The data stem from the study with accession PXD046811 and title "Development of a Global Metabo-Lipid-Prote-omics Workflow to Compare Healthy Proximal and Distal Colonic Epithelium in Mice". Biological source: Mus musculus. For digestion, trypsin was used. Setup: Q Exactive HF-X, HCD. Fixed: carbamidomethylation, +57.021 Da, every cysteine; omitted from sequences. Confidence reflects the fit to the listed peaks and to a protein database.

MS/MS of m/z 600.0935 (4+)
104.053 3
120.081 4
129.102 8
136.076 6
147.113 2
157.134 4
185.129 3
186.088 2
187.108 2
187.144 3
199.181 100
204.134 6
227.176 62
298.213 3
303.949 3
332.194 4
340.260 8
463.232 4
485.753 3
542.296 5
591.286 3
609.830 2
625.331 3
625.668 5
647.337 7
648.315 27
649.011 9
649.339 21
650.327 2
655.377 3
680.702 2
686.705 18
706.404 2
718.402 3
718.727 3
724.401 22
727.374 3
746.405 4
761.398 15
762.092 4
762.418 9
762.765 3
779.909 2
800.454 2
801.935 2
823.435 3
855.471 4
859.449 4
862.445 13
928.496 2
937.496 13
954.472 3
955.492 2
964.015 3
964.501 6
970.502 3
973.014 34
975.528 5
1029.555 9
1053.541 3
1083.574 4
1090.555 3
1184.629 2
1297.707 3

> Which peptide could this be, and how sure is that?
LLLLAGVDRLDKDLTIGQMQGK [99%]

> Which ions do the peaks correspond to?
* 199.18 = a2
* 227.18 = b2
* 973.01 = y18++
* 648.32 = y6
* 724.40 = y20+++
* 686.71 = y19+++
* 761.40 = y7
* 937.50 = y17++
* 862.45 = y8
* 649.01 = y18+++
* 1029.56 = y19++
* 340.26 = b3
* 129.10 = y1-H2O
* 204.13 = y2
* 964.50 = y18-NH3++
* 625.67 = y17+++ iso1
* 975.53 = y9
* 463.23 = y4
* 859.45 = y15++
* 157.13 = int LA-CO
* 332.19 = y3
* 762.09 = y21+++
* 298.21 = int LLA
* 185.13 = int LA
* 625.33 = y17+++
* 1090.56 = y10
* 964.02 = y18-H2O++
* 104.05 = immonium M
* 147.11 = y1
* 801.94 = y14++
* 187.11 = y2-NH3
* 928.50 = y17-H2O++
* 186.09 = int GQ
* 609.83 = y11++
Probable second peptide in the scan: KGFEFTLMVVGESGLGK (3+, m/z 600.32): y7 647.34, y8 746.41, b7 823.44, b8 954.47, b9 1053.54